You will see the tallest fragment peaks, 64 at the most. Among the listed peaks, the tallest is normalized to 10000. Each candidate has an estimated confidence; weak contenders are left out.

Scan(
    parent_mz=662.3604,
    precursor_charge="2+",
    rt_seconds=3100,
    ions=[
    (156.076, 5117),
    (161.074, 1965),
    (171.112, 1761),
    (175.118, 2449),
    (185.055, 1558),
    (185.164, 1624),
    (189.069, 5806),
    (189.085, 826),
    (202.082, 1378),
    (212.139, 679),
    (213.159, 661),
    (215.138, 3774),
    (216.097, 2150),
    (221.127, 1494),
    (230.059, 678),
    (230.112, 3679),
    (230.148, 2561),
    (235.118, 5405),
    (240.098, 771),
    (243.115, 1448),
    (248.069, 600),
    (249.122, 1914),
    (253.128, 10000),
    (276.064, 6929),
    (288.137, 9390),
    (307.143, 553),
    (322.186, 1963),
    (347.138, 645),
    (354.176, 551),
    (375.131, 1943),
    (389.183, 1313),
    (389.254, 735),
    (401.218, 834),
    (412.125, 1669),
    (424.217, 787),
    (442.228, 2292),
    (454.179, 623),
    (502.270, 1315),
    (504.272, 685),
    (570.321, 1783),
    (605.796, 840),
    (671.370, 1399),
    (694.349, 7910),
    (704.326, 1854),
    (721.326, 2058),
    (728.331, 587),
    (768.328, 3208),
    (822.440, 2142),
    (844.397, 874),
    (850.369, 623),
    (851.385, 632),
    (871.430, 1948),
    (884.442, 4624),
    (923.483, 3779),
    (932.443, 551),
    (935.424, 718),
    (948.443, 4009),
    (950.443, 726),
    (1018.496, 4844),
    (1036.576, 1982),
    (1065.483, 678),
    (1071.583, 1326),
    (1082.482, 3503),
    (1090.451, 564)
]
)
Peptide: GMVITKPGSVTPH, 0.99
Modifications: none
Calculated monoisotopic mass: 1322.7017 Da
Share of listed intensity explained: 42%
Bond coverage: 8 of 12
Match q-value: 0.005
Peptide ends: one end was not made by the enzyme
Ions assigned:
156.076,y_1
161.074,a_2
189.069,b_2
235.118,y_2-H2O
253.128,y_2
288.137,b_3
354.176,y_3
401.218,b_4
442.228,internal PGSVT
502.270,b_5
694.349,y_7
822.440,y_8
923.483,y_9
1036.576,y_10
1071.583,b_11

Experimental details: The digesting enzyme was trypsin. Spectra were acquired on Q Exactive.